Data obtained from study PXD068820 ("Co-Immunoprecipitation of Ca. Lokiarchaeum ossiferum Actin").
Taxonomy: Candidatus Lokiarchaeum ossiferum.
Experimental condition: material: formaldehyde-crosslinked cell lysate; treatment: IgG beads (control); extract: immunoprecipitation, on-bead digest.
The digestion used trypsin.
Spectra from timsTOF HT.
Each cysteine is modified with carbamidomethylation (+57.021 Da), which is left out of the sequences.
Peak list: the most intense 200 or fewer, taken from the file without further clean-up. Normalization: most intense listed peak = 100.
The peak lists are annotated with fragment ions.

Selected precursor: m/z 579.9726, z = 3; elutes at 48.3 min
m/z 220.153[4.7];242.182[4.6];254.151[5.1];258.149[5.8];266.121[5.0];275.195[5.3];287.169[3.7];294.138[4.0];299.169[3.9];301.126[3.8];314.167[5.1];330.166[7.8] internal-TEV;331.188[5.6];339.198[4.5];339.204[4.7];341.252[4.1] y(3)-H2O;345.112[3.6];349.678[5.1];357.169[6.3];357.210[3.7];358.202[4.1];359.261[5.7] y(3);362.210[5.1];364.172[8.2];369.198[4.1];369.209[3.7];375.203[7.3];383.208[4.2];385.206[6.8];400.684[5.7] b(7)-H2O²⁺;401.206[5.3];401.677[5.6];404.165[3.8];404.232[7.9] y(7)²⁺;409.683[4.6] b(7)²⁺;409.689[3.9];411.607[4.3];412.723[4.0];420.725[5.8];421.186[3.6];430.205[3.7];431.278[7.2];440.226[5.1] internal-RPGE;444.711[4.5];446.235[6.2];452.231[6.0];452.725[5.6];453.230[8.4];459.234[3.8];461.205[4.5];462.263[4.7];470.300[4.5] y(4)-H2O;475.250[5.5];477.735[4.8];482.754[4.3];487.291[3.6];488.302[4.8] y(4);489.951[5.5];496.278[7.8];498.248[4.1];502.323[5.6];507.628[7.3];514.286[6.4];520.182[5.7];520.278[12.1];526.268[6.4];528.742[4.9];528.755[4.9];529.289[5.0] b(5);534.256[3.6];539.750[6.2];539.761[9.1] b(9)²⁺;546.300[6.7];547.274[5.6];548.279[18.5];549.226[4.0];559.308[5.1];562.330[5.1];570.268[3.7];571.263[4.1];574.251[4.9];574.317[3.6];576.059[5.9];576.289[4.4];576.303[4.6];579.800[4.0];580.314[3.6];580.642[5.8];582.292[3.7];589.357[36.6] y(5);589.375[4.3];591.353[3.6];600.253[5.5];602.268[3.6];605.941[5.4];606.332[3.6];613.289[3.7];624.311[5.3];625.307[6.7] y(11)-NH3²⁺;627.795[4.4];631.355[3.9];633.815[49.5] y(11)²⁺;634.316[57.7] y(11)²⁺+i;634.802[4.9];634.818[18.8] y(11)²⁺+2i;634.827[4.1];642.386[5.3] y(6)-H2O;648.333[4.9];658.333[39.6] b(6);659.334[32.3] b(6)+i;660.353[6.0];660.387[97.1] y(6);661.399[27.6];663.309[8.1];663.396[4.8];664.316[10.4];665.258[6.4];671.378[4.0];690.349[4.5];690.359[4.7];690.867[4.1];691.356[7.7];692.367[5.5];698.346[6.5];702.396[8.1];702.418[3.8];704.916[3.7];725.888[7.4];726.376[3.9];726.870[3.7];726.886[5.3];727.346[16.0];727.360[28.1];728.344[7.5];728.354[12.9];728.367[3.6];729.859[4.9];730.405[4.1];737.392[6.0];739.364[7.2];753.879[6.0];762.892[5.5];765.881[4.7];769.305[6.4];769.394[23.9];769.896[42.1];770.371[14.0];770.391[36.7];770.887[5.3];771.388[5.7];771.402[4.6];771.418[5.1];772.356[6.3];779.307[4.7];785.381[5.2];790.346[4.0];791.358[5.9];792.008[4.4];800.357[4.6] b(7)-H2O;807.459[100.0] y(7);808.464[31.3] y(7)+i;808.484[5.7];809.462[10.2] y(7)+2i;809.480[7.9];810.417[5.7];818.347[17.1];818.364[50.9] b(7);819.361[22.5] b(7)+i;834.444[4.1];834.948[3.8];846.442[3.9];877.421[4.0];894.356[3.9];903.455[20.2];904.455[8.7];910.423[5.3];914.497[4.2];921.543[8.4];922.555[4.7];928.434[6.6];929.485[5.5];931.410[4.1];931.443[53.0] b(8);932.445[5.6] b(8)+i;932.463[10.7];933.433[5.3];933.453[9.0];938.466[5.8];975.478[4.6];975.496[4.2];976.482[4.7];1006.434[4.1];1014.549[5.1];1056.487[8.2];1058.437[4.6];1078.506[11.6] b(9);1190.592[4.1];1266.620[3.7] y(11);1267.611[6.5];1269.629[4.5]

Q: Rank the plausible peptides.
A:
1. AFRPGECLFATEVLK [99%]

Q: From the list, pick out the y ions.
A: y3, y4, y5, y6, y7 and y11.

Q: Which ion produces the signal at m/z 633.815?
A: Ion: y(11)²⁺. m/z: 633.815. Corresponds to the last 11 residues (GECLFATEVLK), charge 2+.

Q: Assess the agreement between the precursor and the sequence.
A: Against the calculated m/z of 579.9713, the error is +2.3 ppm.

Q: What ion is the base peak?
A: m/z 807.459 is due to y(7), that is, the last 7 residues (FATEVLK), charge 1+.